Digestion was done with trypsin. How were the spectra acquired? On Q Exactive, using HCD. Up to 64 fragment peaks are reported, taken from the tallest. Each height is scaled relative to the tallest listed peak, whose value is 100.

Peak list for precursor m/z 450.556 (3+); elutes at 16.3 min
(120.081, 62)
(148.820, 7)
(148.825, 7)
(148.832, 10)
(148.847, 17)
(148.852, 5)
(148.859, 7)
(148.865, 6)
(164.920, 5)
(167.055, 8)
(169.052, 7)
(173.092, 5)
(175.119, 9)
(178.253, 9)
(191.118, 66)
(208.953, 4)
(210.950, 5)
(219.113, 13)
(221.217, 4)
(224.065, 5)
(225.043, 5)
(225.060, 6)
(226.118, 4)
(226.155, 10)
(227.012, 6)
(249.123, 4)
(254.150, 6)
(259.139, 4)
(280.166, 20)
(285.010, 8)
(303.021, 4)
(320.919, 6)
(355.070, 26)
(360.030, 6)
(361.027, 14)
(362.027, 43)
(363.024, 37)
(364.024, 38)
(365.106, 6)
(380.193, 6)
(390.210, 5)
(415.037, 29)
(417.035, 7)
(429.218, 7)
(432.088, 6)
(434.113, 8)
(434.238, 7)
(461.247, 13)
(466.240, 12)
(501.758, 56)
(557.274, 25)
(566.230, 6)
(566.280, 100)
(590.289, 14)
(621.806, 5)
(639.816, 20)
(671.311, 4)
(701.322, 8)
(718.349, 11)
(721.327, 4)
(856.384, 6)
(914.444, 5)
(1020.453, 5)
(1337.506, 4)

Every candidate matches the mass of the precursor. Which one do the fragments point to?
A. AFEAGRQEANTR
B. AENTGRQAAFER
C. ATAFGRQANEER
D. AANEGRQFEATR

A
A count of matched b and y ions gives 10 for A, 3 for B, 3 for C and 2 for D.

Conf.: 99%
Peak assignments: {"566.280": "y(10)++", "191.118": "a(2)", "120.081": "F immonium", "501.758": "y(9)++", "557.274": "y(10)-H2O++", "639.816": "y(11)++", "590.289": "y(5)", "461.247": "y(4)", "219.113": "b(2)", "466.240": "y(8)++", "718.349": "y(6)", "175.119": "y(1)", "701.322": "y(6)-NH3", "429.218": "y(7)-NH3++", "914.444": "y(8)-NH3", "390.210": "y(3)", "259.139": "y(2)-NH3"}